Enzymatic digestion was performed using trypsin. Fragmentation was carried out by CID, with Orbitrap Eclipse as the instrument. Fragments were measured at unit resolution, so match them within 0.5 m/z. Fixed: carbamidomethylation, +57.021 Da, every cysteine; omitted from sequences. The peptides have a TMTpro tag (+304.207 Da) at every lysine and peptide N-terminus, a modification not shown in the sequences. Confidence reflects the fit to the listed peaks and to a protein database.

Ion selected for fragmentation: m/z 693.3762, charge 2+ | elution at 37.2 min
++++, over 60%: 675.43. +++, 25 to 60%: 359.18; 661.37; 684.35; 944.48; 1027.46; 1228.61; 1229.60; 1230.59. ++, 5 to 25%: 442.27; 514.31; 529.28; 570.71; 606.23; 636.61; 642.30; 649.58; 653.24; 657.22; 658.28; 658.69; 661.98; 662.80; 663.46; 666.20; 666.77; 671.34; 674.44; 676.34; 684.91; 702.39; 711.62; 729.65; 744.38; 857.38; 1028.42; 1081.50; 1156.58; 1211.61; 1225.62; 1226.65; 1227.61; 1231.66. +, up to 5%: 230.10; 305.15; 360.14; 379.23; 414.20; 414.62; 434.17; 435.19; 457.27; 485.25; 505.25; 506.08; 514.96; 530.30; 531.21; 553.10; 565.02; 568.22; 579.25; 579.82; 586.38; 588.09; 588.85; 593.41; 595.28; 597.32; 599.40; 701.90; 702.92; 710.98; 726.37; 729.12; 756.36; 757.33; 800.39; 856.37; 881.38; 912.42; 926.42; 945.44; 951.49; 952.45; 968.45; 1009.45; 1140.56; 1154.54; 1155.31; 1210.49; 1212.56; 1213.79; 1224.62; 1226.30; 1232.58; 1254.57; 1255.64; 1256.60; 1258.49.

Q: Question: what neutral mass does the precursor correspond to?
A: It is 1384.738 Da, since (m/z − 1.00728) × 2 gives that value.

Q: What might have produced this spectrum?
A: {"HSGGTPADLAR": "secure"}

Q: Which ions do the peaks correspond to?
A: 359.18 y3+ | 360.14 y3+ iso1 | 414.20 a1+ | 442.27 b1+ | 514.31 b8++ | 529.28 b2+ | 530.30 b2+ iso1 | 586.38 b3+ | 642.30 y6+ | 684.35 prec-H2O++ | 744.38 b5+ | 800.39 y8+ | 857.38 y9+ | 912.42 b7+ | 944.48 y10+ | 945.44 y10+ iso1 | 1027.46 b8+ | 1028.42 b8+ iso1 | 1140.56 b9+ | 1211.61 b10+ | 1212.56 b10+ iso1

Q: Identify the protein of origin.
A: Bona fide RidA/YjgF/TdcF/RutC subgroup (KY5_6126, A0A291QI40), residues 65 to 75.

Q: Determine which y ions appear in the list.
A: y3, y6, y8, y9 and y10.